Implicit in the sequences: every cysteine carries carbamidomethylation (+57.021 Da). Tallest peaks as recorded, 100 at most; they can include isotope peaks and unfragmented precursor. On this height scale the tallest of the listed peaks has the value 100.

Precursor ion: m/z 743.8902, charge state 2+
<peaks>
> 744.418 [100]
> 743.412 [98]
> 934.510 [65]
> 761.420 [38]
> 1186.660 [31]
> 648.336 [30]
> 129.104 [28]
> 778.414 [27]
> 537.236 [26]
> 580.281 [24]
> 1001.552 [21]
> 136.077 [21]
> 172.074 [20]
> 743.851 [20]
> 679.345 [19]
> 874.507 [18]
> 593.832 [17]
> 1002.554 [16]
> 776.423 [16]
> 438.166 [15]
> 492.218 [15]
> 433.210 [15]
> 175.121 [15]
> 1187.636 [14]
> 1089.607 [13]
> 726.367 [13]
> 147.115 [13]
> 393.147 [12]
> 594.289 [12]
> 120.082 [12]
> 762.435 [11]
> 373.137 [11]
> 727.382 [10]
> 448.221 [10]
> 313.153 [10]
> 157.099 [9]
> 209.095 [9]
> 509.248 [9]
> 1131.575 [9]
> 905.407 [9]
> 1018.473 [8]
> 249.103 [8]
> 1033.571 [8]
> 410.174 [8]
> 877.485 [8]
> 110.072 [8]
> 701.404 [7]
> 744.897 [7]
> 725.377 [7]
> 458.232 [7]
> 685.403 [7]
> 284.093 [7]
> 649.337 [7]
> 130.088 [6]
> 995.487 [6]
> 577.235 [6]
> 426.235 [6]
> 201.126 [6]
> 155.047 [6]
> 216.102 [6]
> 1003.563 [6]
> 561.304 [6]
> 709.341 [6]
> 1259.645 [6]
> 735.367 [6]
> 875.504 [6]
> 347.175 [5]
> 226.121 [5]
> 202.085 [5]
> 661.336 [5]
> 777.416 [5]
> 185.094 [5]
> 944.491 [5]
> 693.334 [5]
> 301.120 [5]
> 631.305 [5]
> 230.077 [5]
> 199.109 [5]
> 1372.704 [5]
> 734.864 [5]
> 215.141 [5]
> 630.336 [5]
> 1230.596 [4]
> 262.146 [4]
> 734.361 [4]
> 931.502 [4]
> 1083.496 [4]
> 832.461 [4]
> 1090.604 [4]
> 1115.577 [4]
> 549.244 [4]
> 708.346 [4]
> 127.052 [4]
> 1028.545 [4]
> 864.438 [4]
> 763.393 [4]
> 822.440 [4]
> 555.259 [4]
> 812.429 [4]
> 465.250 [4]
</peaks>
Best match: GNEPSQILSLTGDR
Match confidence: very strong, 99%
Calculated mass: 1485.7423 Da
Matched intensity: 22%
Protein: Nucleoporin Nup43 (NUP43, Q8NFH3)
Location: 204-217
Taxon: Homo sapiens
Neutral mass: 1485.766 Da
Termini: one end was not made by the enzyme
Order not fixed by the main ion series: G1-N2, S5-Q6, G12-D13
Peak labels: 155.047 [b2-NH3]; 172.074 [b2]; 175.121 [y1]; 284.093 [b3-NH3]; 301.120 [b3]; 313.153 [int. PSQ]; 347.175 [y3]; 448.221 [y4]; 561.304 [y5]; 593.832 [y11^2+]; 630.336 [y6-H2O]; 631.305 [y6-NH3]; 648.336 [y6]; 649.337 [y6 iso1]; 708.346 [b7-H2O]; 735.367 [prec-NH3^2+]; 761.420 [y7]; 874.507 [y8]; 875.504 [y8 iso1]; 1089.607 [y10]; 1090.604 [y10 iso1]; 1186.660 [y11]

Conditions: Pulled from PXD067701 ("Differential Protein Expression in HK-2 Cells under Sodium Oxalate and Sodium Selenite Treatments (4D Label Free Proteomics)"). The analysed material came from Homo sapiens. Urea lysis, FASP trypsin digestion; nanoLC (EASY nLC 1200, 30 cm C18, 150 min gradient) on Q Exactive HF-X, data-dependent acquisition, HCD top 60. Recorded for this sample: strain: HK-2; material: cells. Proteolytic enzyme: trypsin. The fragments were produced by HCD.